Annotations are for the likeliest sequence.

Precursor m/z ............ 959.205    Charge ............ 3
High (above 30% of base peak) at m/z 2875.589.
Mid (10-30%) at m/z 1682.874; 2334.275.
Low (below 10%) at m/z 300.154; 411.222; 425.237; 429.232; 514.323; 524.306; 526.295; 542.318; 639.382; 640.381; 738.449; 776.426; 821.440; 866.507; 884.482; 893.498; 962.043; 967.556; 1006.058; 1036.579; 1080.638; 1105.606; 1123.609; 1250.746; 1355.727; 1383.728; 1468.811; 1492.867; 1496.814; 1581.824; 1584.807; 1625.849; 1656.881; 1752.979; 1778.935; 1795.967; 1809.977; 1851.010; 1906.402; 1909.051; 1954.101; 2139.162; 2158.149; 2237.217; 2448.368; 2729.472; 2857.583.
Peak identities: {"y4": 526.295, "y6": 738.449, "y7": 866.507, "y8": 967.556, "y9": 1080.638, "y11": 1250.746, "y13": 1492.867, "y15": 1752.979, "y20": 2334.275, "b4": 429.232, "b5": 542.318, "b7": 776.426, "b9": 1036.579, "b10": 1123.609, "b12": 1383.728, "b13": 1496.814, "b14": 1625.849, "b15": 1682.874, "b16": 1795.967, "b17": 1909.051, "b20": 2237.217, "b24": 2729.472, "y7-NH3++": 425.237, "b4-H2O": 411.222, "b5-H2O": 524.306, "b10-H2O": 1105.606, "a5": 514.323, "a12": 1355.727, "a13": 1468.811, "p": 2875.589, "int LEG": 300.154}
Peptide call: VVETLPHFISPYLEGLLTQVIHLEK
Assignment confidence: firm, 99%
Modifications: none
Monoisotopic mass: 2874.5895 Da
Bond coverage: 16 of 24
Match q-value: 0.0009
From protein: HEAT repeat-containing protein 1 (Heatr1, G3X9B1)
Residues: 1766-1790
Species: Mus musculus
Observed mass: 2874.593 Da
Order not fixed by the main ion series: V1-T4, P6-H7, F8-I9, P11-Y12, H22-E24

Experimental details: The sample analysed here came from Mus musculus. Proximity-biotinylated lysates (1 mg) digested with LysC/trypsin; biotinylated peptides enriched with anti-biotin antibody beads; C18 Stage tips; nanoElute C18 90 min gradient; timsTOF Pro positive mode PASEF. Recorded for this sample: treatment: proximity-dependent biotinylation of Lima1 interactors; extract: anti-biotin antibody enrichment of biotinylated peptides. Proteolysis was carried out with trypsin. Instrument: timsTOF Pro. These are deconvoluted peaks, so an ion of higher charge, the precursor included, can appear at its 1+ m/z.